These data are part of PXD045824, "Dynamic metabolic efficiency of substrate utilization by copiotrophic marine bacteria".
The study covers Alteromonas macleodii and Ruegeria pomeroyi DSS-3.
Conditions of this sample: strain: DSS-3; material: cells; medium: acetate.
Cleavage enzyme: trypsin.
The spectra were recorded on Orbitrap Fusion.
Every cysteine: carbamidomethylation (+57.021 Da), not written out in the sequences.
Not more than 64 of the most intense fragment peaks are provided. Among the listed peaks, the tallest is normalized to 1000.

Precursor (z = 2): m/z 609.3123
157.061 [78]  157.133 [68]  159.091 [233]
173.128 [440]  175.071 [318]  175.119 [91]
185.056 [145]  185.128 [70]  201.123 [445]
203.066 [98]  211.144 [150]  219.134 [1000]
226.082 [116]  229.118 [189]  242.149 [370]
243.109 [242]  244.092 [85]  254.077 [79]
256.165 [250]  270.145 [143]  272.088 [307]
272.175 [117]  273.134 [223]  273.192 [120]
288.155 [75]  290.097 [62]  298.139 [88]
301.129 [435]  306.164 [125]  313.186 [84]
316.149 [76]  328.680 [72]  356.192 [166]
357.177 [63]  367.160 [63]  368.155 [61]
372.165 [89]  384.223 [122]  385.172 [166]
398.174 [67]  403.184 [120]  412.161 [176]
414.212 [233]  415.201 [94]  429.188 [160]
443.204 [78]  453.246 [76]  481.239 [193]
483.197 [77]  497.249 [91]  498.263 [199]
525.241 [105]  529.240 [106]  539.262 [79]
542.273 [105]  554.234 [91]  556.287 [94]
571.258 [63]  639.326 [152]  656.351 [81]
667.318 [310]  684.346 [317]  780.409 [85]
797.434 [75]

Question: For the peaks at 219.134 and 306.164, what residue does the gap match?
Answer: Delta = 87.030; match: serine (S) (residue mass 87.032).

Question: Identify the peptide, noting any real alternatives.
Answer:
1) AALQNWIDSSI, probability 99%

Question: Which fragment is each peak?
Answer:
immonium W	159.091
y2-H2O	201.123
y2	219.134
b3	256.165
int DSS-H2O	272.088
y3-H2O	288.155
int DSS	290.097
int IDS-H2O	298.139
y3	306.164
int ALQ	313.186
int IDS	316.149
int LQN	356.192
b4	384.223
y4-H2O	403.184
int NWI	414.212
int QNW	429.188
b5-NH3	481.239
b5	498.263
int NWID	529.240
int LQNW	542.273
a6	656.351
b6-NH3	667.318
b6	684.346
b7-NH3	780.409
b7	797.434

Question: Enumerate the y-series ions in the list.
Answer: y2 and y3.